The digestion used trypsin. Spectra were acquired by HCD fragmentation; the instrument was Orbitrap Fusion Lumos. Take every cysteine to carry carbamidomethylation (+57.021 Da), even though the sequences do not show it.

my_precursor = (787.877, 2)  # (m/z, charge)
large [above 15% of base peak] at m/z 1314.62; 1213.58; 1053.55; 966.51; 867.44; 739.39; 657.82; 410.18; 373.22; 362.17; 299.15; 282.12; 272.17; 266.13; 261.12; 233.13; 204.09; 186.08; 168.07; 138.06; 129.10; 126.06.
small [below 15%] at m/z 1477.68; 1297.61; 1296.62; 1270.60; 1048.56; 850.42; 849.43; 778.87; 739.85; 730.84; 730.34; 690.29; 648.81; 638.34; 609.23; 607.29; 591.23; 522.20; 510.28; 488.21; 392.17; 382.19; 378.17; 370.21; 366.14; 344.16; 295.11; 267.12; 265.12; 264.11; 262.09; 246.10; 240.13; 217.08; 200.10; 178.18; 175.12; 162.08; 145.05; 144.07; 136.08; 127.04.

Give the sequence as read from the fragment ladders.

The 2+ precursor ion, m/z 787.877, has neutral mass 1573.739 Da.

From a start of water plus a proton (19.018), the y ions read from the C-terminal end:
y1 175.12: +156.10 = R
y2 272.17: +97.05 = P
y3 373.22: +101.05 = T
y4 510.28: +137.06 = H
y5 638.34: +128.06 = Q
y6 739.39: +101.05 = T
y7 867.44: +128.05 = Q
y8 966.51: +99.07 = V
y9 1053.55: +87.04 = S
y10 1213.58: +160.03 = C(+57.02)
y11 1314.62: +101.04 = T
y12 1477.68: +163.06 = Y
Subtracting the last y ion from MH+: 97.07 = P

For the b series, read from the N-terminus and start from a proton (1.007):
b2 261.12: +260.11 = a gap that may be L/I + M(+15.99), or P + Y (this step gives no order)
b3 362.17: +101.05 = T
b4 522.20: +160.03 = C(+57.02)
b5 609.23: +87.03 = S

Spectrum assigned to PYTCSVQTQHTPR (calc. 1573.731 Da).

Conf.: 99%
Fragment matches: 136.08 [Imm-Y]; 175.12 [y1]; 233.13 [a2]; 261.12 [b2]; 262.09 [int. TC]; 265.12 [int. YT]; 266.13 [int. QH]; 272.17 [y2]; 344.16 [b3-H2O]; 362.17 [b3]; 373.22 [y3]; 510.28 [y4]; 522.20 [b4]; 591.23 [b5-H2O]; 607.29 [y10++]; 609.23 [b5]; 638.34 [y5]; 648.81 [y11-H2O++]; 657.82 [y11++]; 690.29 [b6-H2O]; 730.34 [y12-H2O++]; 730.84 [y12-H2O++ M+1]; 739.39 [y6]; 778.87 [parent-H2O++]; 849.43 [y7-H2O]; 850.42 [y7-NH3]; 867.44 [y7]; 966.51 [y8]; 1053.55 [y9]; 1213.58 [y10]; 1296.62 [y11-H2O]; 1297.61 [y11-NH3]; 1314.62 [y11]; 1477.68 [y12]